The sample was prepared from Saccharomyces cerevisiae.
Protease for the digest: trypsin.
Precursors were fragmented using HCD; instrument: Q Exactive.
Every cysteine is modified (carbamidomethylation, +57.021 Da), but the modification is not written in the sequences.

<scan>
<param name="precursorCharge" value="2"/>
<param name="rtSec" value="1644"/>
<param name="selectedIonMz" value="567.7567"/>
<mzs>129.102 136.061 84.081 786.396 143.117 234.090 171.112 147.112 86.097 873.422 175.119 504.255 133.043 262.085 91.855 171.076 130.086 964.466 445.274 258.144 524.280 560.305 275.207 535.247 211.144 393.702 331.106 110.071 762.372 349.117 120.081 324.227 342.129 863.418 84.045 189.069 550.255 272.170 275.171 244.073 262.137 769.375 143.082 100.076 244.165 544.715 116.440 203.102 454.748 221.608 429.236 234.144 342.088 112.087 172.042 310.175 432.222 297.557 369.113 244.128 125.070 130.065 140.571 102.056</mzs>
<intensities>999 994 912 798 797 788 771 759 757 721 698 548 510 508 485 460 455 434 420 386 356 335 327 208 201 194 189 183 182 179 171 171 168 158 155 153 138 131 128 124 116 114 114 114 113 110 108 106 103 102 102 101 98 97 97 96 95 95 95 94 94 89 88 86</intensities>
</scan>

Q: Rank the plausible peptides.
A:
#1 CTSPEDGLQK - 0.99

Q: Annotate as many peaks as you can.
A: 84.045 = imm. E-H2O, 84.081 = imm. K-NH3, 86.097 = imm. L/I, 102.056 = imm. E, 129.102 = y1-H2O, 130.086 = y1-NH3, 133.043 = a1, 147.112 = y1, 234.090 = a2, 244.073 = b2-H2O, 258.144 = y2-NH3, 262.085 = b2, 275.171 = y2, 331.106 = b3-H2O, 342.129 = internal PED, 349.117 = b3, 393.702 = y7 2+, 445.274 = y4, 560.305 = y5, 769.375 = y7-NH3, 786.396 = y7, 873.422 = y8

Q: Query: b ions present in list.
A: b2 and b3.

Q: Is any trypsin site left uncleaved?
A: None were missed.

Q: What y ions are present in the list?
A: y1, y2, y4, y5, y7 and y8.